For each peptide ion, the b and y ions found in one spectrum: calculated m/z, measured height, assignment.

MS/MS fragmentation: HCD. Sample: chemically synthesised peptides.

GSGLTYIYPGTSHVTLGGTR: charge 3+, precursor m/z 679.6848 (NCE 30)
175.119 123 y1+
202.082 57 b3+
315.166 92 b4+
390.210 80 y4+
416.214 78 b5+
420.738 26 y8++
503.294 47 y5+
543.289 83 y11++
591.815 999 y12++
604.341 140 y6+
673.347 484 y13++
703.410 156 y7+
729.889 102 y14++
811.420 101 y15++
840.469 94 y8+
861.944 66 y16++
927.501 66 y9+
1085.570 49 y11+
1182.623 243 y12+
1345.686 52 y13+

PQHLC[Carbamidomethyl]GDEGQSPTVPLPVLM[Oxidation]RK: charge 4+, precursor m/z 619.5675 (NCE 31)
147.113 181 y1+
226.119 129 b2+
303.214 36 y2+
318.650 38 b5++
363.178 240 b3+
380.231 704 y6++
404.674 420 b7++
422.925 197 y11+++
436.773 53 y7++
450.249 68 y3+
469.195 214 b8++
476.262 171 b4+
485.299 568 y8++
497.706 178 b9++
534.834 137 y9++
561.735 172 b10++
563.333 172 y4+
605.251 141 b11++
633.884 420 y11++
636.292 130 b5+
662.402 99 y5+
677.400 177 y12++
693.314 74 b6+
704.302 51 b13++
759.455 799 y6+
808.341 249 b7+
872.539 41 y7+
937.383 136 b8+
969.591 999 y8+
994.405 175 b9+
1122.463 99 b10+
1169.708 31 y10+
1209.495 70 b11+

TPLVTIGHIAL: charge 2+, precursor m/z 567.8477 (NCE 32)
132.102 61 y1+
199.108 405 b2+
203.139 109 y2+
312.192 641 b3+
312.197 641 y6++
316.223 48 y3+
410.240 999 b8++
411.260 297 b4+
412.255 42 y8++
453.282 135 y4+
466.782 243 b9++
502.300 220 b10++
510.303 214 y5+
512.308 64 b5+
517.324 249 y10++
623.388 119 y6+
625.392 37 b6+
682.413 173 b7+
724.435 544 y7+
819.472 371 b8+
823.504 371 y8+
932.556 39 b9+
936.588 254 y9+
1003.594 20 b10+
1033.641 30 y10+

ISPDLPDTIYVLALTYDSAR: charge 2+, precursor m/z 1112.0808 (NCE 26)
201.123 84 b2+
298.176 47 b3+
333.188 70 y3+
413.203 250 b4+
526.287 206 b5+
611.278 59 y5+
712.326 174 y6+
825.410 158 y7+
839.415 57 b8+
849.441 125 y15++
896.447 237 y8+
905.983 78 y16++
952.499 58 b9+
1009.531 293 y9+
1012.023 555 y18++
1108.600 207 y10+
1271.663 565 y11+
1384.747 96 y12+
1485.795 61 y13+
1600.822 50 y14+
1697.875 999 y15+

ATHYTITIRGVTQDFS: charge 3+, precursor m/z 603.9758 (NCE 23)
106.050 87 y1+
253.118 92 y2+
310.151 21 b3+
368.145 15 y3+
473.214 12 b4+
529.293 32 b9++
574.262 21 b5+
607.338 159 b11++
657.862 113 b12++
687.346 15 b6+
721.891 71 b13++
779.405 999 b14++
852.939 135 b15++
901.478 15 b8+
1213.669 11 b11+

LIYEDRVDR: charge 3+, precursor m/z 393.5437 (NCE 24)
175.119 81 y1+
227.175 38 b2+
273.161 33 y4++
290.146 2 y2+
330.675 57 y5++
389.214 5 y3+
395.196 34 y6++
445.243 31 b7++
476.728 999 y7++
533.270 288 y8++
545.315 2 y4+

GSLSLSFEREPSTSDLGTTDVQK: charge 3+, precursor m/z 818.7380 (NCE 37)
145.061 185 b2+
147.113 312 y1+
245.137 67 y4++
258.145 999 b3+
275.171 500 y2+
345.177 353 b4+
346.185 38 y6++
374.240 469 y3+
489.267 234 y4+
590.314 244 y5+
691.362 170 y6+
692.361 65 b7+
748.384 592 y7+
817.405 57 y15++
821.404 59 b8+
861.468 211 y8+
881.926 32 y16++
882.426 56 b17++
955.461 61 y17++
976.495 98 y9+
977.505 128 b9+
998.977 149 y18++
1055.519 47 y19++
1063.527 96 y10+
1090.521 36 b21++
1099.035 69 y20++
1106.548 132 b10+
1164.574 48 y11+
1251.606 79 y12+
1348.659 55 y13+
1478.712 24 b14+
1593.739 45 b15+

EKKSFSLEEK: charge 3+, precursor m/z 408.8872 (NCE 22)
147.113 463 y1+
203.103 50 y3++
258.145 588 b2+
259.645 197 y4++
276.155 999 y2+
303.161 196 y5++
310.674 31 b5++
354.190 40 b6++
376.695 70 y6++
386.240 38 b3+
405.198 585 y3+
410.732 38 b7++
420.211 22 y7++
473.272 26 b4+
475.253 212 b8++
484.258 321 y8++
518.282 706 y4+
539.774 475 b9++
548.306 144 y9++
605.314 766 y5+
620.340 48 b5+
707.372 33 b6+
752.383 32 y6+
820.456 27 b7+
839.415 30 y7+
949.499 12 b8+

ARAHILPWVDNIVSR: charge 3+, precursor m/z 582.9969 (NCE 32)
331.708 93 b6++
361.219 94 y3+
380.235 114 b7++
436.242 610 b4+
522.809 82 b9++
543.291 588 y9++
549.326 422 b5+
588.346 394 y5+
662.410 999 b6+
703.373 667 y6+
802.442 694 y7+
988.521 373 y8+
1085.574 689 y9+

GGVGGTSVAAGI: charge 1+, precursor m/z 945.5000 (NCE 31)
189.123 352 y2+
214.119 316 b3+
260.160 450 y3+
328.162 466 b5+
429.209 999 b6+
516.241 696 b7+
615.310 694 b8+
686.347 960 b9+
732.389 559 y9+
757.384 961 b10+
814.405 394 b11+